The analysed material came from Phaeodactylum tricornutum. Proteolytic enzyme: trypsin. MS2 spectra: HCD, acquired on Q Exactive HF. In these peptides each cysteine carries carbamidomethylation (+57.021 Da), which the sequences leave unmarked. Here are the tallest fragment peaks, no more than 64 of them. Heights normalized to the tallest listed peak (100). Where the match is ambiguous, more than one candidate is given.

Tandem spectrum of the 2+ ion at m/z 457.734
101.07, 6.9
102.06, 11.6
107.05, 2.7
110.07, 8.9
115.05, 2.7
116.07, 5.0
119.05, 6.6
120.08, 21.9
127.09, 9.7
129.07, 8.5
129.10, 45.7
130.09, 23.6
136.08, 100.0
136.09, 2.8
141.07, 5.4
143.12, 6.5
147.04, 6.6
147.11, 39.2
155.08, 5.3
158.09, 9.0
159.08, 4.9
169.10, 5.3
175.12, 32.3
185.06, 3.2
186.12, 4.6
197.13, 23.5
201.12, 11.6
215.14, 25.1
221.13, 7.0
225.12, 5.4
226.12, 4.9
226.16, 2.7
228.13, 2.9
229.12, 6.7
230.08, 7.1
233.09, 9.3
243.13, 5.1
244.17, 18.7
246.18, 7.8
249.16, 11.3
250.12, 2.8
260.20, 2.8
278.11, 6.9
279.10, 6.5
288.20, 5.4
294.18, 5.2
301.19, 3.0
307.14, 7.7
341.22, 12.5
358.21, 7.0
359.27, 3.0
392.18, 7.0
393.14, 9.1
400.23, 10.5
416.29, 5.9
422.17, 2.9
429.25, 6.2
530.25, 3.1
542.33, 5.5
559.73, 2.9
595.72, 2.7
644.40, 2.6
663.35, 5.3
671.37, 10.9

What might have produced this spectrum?
- YNYDLVK: strong, 85%

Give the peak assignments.
136.08  Y immonium
129.10  y1-H2O
147.11  y1
130.09  y1-NH3
393.14  NYD internal
246.18  y2
392.18  YDL internal
278.11  b2
359.27  y3
250.12  a2